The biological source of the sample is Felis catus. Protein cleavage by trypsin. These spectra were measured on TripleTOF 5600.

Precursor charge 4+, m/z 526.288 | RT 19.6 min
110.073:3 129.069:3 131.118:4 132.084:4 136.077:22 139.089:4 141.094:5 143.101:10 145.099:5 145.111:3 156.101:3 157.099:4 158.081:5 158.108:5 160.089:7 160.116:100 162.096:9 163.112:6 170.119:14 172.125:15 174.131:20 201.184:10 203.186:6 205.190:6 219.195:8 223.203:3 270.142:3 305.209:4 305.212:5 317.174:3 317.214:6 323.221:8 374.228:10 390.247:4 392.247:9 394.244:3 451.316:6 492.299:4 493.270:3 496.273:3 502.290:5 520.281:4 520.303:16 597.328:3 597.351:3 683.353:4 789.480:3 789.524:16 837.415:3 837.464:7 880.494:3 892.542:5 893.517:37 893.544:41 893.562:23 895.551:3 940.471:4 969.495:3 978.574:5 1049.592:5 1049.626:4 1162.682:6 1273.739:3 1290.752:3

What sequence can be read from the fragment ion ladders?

The 4+ precursor at m/z 526.288 corresponds to a neutral mass of 2101.123 Da.

y ions, from the C-terminus, starting at water plus a proton (19.018):
y1 451.316: +432.298 = K(+304.21)
y(n) 978.574: +527.258 = an open gap
y(n) 1049.592: +71.018 = A
y(n) 1162.682: +113.090 = L/I
y(n) 1290.752: +128.070 = Q
Last y ion to whole peptide (MH+): 811.38 = an open gap

Starting from a proton (1.007), the b series reads from the N-terminus:
b1 392.247: +391.240 = S with the terminal +304.21
b2 520.303: +128.056 = Q
b3 683.353: +163.050 = Y
b5 940.471: +257.118 = possibly A + W, or E + Q (order not shown)

Between the cleavages of b 683.353 and y 1290.752, by the precursor mass: 129.03 = E

These steps get as far as [iTRAQ8plex]-SQYEQLA<gap 527.258>K[iTRAQ8plex], leaving the gaps open. I and L are not distinguished.

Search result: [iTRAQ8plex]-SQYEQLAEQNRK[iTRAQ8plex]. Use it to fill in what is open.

- EQNR: calculated 527.245, observed 527.258
Its calculated mass is 2101.138 Da, and the precursor gives 2101.123.

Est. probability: 99%
Peak labels:
451.316: y1
978.574: y5
1049.592: y6
1162.682: y7
1290.752: y8
392.247: b1
520.303: b2
683.353: b3
940.471: b5
1273.739: y8-NH3
502.290: b2-H2O
492.299: a2
136.077: imm(Y)
305.212: intact tag